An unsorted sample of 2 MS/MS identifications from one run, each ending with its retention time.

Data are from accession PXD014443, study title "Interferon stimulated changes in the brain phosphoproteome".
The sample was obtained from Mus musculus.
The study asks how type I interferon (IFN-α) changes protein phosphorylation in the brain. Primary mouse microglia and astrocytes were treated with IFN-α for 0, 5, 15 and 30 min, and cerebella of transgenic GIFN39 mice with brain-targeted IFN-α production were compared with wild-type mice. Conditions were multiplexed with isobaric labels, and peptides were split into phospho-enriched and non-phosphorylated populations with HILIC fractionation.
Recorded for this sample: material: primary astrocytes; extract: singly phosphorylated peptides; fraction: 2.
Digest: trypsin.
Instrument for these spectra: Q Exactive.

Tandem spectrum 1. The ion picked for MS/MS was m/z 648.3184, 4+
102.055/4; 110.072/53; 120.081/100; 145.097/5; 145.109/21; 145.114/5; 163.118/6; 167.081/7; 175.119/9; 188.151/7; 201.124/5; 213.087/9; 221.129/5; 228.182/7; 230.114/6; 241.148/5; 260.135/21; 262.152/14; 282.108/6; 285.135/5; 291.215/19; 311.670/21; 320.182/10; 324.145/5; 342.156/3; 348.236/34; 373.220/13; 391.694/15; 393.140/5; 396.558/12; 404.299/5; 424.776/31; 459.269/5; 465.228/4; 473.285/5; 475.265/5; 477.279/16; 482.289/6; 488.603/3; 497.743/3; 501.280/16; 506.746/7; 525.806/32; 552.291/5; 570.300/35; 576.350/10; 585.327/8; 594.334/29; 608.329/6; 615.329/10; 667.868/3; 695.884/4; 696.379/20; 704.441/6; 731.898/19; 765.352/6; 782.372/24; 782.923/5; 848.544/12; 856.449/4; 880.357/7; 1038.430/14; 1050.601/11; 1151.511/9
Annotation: 291.215 -> y1+ +K[+144.1021]; 348.236 -> y2+ +G; 477.279 -> y3+ +E; 576.350 -> y4+ +V; 848.544 -> y5+ +K[+144.1021]; 424.776 -> y5++; 482.289 -> y6++ +D; 1050.601 -> y7+ +S; 525.806 -> y7++; 594.334 -> y8++ +H; 396.558 -> y8+++; 667.868 -> y9++ +F; 696.379 -> y10++ +G; 731.898 -> y11++ +A; 260.135 -> b1+ +[+144.1021]-D; 373.220 -> b2+ +L; 501.280 -> b3+ +Q; 880.357 -> b6+ +S[+79.9663]PD; 459.269 -> y3-H2O+; 585.327 -> y8-H2O++; 570.300 -> b4-H3PO4+; 782.372 -> b6-H3PO4+; 473.285 -> a3+; 213.087 -> internal PD; 230.114 -> internal TAG; 285.135 -> internal FH; 342.156 -> internal GFH; 475.265 -> internal SDK[+144.1021]; 102.055 -> immonium E; 110.072 -> immonium H; 120.081 -> immonium F; 145.109 -> cleaved tag
Possible peptides:
#1 [+144.1021]-DLQS[+79.9663]PDFTAGFHSDK[+144.1021]VEGK[+144.1021], confident
tR = 101.3 min

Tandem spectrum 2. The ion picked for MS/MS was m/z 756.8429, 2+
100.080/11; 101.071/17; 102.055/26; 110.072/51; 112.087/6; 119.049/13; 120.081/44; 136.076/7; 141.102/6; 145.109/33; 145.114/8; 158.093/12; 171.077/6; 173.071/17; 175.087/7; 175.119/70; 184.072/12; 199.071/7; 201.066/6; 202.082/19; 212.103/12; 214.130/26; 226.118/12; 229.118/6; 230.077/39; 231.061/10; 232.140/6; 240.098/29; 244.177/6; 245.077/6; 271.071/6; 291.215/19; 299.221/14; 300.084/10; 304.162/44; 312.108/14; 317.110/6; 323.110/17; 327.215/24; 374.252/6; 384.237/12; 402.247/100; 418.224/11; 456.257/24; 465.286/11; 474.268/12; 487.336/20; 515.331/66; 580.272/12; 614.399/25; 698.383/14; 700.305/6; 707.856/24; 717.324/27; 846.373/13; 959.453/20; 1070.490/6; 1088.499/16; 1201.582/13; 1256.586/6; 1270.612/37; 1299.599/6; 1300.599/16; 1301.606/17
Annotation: 175.119 -> y1+ +R; 304.162 -> y2+ +E; 580.272 -> y4+ +FE; 717.324 -> y5+ +H; 846.373 -> y6+ +E; 959.453 -> y7+ +L; 1088.499 -> y8+ +E; 1201.582 -> y9+ +I; 312.108 -> b1+ +[+144.1021]-S[+79.9663]; 158.093 -> y1-NH3+; 700.305 -> y5-NH3+; 1070.490 -> y8-H2O+; 327.215 -> b2-H3PO4+; 456.257 -> b3-H3PO4+; 698.383 -> b5-H3PO4+; 418.224 -> b6-H3PO4++; 707.856 -> precursor-H3PO4++; 102.055 -> immonium E; 110.072 -> immonium H; 112.087 -> immonium R-NH3; 120.081 -> immonium F; 145.109 -> cleaved tag
Possible peptides:
#1 [+144.1021]-S[+79.9663]IELEHFEER, confident
tR = 102.4 min